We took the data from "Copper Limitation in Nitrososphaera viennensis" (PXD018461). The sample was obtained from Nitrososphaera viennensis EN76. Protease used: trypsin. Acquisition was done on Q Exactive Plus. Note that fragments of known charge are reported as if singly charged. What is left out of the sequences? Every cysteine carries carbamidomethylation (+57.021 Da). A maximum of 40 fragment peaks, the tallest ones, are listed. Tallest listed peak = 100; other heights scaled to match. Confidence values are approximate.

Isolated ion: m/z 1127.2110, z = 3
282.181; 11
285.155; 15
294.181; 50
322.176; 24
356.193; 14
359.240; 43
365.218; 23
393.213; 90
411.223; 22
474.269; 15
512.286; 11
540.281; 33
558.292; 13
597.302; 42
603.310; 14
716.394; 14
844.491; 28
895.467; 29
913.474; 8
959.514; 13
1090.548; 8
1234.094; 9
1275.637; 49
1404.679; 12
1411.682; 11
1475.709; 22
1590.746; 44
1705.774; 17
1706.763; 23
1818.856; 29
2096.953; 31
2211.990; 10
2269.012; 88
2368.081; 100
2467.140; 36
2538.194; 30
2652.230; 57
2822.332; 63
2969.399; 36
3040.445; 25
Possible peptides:
1. EPIAFGLNAVVGDFMLDDAEGQMDKLEDAIR 99%
Precursor mass error: -0.0 ppm
Share of listed intensity explained: 92%
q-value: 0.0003
Protein: Elongation factor 1-beta (ef1b, A0A060HCS0)
Neutral mass: 3378.611 Da
Ion assignments: 359.240 (y3) | 474.269 (y4) | 603.310 (y5) | 716.394 (y6) | 844.491 (y7) | 959.514 (y8) | 1090.548 (y9) | 1275.637 (y11) | 1404.679 (y12) | 1475.709 (y13) | 1590.746 (y14) | 1705.774 (y15) | 1818.856 (y16) | 2096.953 (y18) | 2211.990 (y19) | 2269.012 (y20) | 2368.081 (y21) | 2467.140 (y22) | 2538.194 (y23) | 2652.230 (y24) | 2822.332 (y26) | 1411.682 (y26++) | 2969.399 (y27) | 3040.445 (y28) | 411.223 (b4) | 558.292 (b5) | 913.474 (b9) | 322.176 (b3-H2O) | 393.213 (b4-H2O) | 540.281 (b5-H2O) | 597.302 (b6-H2O) | 895.467 (b9-H2O) | 282.181 (int. PIA) | 285.155 (int. GLN) | 356.193 (int. GLNA) | 1706.763 (y15 isotope)